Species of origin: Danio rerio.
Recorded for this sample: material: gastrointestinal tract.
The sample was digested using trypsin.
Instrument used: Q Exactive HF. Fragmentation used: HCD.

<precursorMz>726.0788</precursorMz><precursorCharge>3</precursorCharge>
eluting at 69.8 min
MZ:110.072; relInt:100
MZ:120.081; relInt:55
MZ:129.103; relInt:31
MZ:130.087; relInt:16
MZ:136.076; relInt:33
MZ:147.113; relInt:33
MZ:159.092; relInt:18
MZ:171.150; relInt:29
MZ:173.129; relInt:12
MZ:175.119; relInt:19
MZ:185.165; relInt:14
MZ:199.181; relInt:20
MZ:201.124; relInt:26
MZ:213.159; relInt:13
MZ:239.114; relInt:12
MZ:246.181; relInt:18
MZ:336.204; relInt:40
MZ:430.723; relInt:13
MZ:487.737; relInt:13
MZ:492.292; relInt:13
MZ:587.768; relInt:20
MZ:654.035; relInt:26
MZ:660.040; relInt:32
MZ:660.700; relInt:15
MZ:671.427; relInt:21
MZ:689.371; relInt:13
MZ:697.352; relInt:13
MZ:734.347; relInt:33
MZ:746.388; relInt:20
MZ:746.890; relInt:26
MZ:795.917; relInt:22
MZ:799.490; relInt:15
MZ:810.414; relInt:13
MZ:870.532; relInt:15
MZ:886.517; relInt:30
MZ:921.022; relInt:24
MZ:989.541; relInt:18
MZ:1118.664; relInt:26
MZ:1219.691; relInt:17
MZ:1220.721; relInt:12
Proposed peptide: VVHGVISQHTTFANVLNIVK [0.99]
PTMs: none | Monoisotopic mass: 2175.2164 Da | Bond coverage: 11 of 19 | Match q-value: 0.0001 | Taxon: Danio rerio | Residues whose order the peaks leave open: G4-V5, I6-H9, T11-F12, L16-I18
Fragment annotation:
m/z 110.07: immonium H
m/z 120.08: immonium F
m/z 129.10: y1-18
m/z 130.09: y1-17
m/z 147.11: y1
m/z 171.15: a2
m/z 173.13: IS-28 internal
m/z 185.17: VI-28 internal
m/z 201.12: IS internal
m/z 213.16: VI internal
m/z 239.11: HT internal
m/z 246.18: y2
m/z 336.20: b3
m/z 492.29: b5
m/z 689.37: b13(2+)
m/z 746.39: b14(2+)
m/z 746.89: b14(2+) 13C
m/z 795.92: b15(2+)
m/z 799.49: y7
m/z 870.53: y8
m/z 921.02: y17(2+)
m/z 989.54: y18(2+)
m/z 1118.66: y10
m/z 1219.69: y11